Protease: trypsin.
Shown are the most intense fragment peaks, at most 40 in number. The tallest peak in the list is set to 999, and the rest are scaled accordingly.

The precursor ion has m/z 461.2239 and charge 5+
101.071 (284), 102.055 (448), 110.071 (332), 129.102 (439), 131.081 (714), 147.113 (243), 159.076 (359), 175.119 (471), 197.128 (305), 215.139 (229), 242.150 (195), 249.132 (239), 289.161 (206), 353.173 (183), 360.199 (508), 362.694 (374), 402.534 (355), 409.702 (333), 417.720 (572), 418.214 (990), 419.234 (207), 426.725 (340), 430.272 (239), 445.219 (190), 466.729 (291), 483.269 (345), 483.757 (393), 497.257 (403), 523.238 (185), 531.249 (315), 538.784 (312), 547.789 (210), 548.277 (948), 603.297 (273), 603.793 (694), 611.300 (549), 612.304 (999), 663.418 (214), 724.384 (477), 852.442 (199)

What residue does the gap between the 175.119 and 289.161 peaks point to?
A difference of 114.042 is observed; it matches asparagine (N), residue mass 114.043.

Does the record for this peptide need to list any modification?
Yes, as follows: oxidation on M3 and oxidation on M10.

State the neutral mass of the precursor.
Applying (m/z − 1.00728) × 5 yields 2301.083 Da.

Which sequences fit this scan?
KKM[Oxidation]EGDLNEM[Oxidation]EIQLNHANR
Probability: 99%
Lower-ranked matches: -

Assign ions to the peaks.
101.071 is imm Q, 102.055 is imm E, 110.071 is imm H, 129.102 is b2^2+, 175.119 is y1, 242.150 is int. IQ, 249.132 is y4^2+, 289.161 is y2, 360.199 is y3, 362.694 is y6^2+, 409.702 is b7^2+, 418.214 is y7-17^2+, 426.725 is y7^2+, 466.729 is b8^2+, 483.269 is y8^2+, 497.257 is y4, 531.249 is b9^2+, 538.784 is y9-18^2+, 547.789 is y9^2+, 611.300 is y5, 612.304 is y10-18^2+, 724.384 is y6, 852.442 is y7

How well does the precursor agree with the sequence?
Since the calculated m/z is 461.2241, the error works out to -0.5 ppm.

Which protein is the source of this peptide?
Myosin-4 (Myh4, Q5SX39), residues 1620 to 1638 (shared; other genes: 1).

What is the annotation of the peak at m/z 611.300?
It is y5 at m/z 611.300: the last 5 residues (NHANR), charge 1+.

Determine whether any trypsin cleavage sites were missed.
Missed cleavage count: 2; located after K1 and K2.